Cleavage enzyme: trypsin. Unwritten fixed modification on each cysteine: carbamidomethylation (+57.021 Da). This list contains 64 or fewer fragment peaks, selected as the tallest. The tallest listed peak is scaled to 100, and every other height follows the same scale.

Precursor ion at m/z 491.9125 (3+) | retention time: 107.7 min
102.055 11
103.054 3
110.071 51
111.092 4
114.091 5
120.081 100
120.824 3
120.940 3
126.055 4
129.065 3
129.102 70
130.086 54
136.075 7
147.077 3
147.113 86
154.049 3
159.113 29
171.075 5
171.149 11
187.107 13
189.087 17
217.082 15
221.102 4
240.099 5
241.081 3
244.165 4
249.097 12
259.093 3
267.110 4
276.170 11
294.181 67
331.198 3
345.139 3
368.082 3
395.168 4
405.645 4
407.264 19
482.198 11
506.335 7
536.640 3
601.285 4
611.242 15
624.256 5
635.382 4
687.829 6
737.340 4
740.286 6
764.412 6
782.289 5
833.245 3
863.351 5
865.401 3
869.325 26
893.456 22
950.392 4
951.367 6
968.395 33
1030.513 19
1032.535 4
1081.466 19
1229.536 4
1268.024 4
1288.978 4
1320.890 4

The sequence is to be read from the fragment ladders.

The precursor, m/z 491.9125 with charge state 3+, has neutral mass 1472.716 Da.

y ladder, starting at 19.018 for water plus a proton, read from the C-terminus:
y1 147.113: +128.095 = K
y2 294.181: +147.068 = F
y3 407.264: +113.083 = L/I
y4 506.335: +99.071 = V
y5 635.382: +129.047 = E
y6 764.412: +129.030 = E
y7 893.456: +129.044 = E
y8 1030.513: +137.057 = H
The whole peptide (MH+) lies 443.21 above the last y ion, matching an unassigned stretch

b fragments, read from the N-terminus, starting with one proton (1.007):
b2 187.107: +186.100 = tentatively S + V, order unknown
b ion 968.395: +781.288 = an unassigned stretch

Between the cleavages of b 187.107 and y 1030.513, by the precursor mass: 257.11 = tentatively A + W, or E + Q, order unknown

From these steps alone: [gap 186.100][gap 257.11]HEEEVLFK. Any L could be I.

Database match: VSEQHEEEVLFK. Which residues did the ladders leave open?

- VS: calculated 186.100, observed 186.100
- EQ: calculated 257.101, observed 257.11
The peptide's calculated mass is 1472.715 Da.

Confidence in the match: almost certain
Fragment matches: 147.11 is y1, 294.18 is y2, 407.26 is y3, 506.34 is y4, 635.38 is y5, 764.41 is y6, 893.46 is y7, 1030.51 is y8, 687.83 is y11^2, 187.11 is b2, 968.40 is b8, 129.10 is y1-18, 130.09 is y1-17, 276.17 is y2-18, 950.39 is b8-18, 951.37 is b8-17, 159.11 is a2, 189.09 is int. SE-28, 217.08 is int. SE, 241.08 is int. EE-18, 249.10 is int. HE-18, 259.09 is int. EE, 267.11 is int. HE, 345.14 is int. SEQ, 395.17 is int. EQH, 482.20 is int. SEQH, 102.06 is immonium E, 110.07 is immonium H, 120.08 is immonium F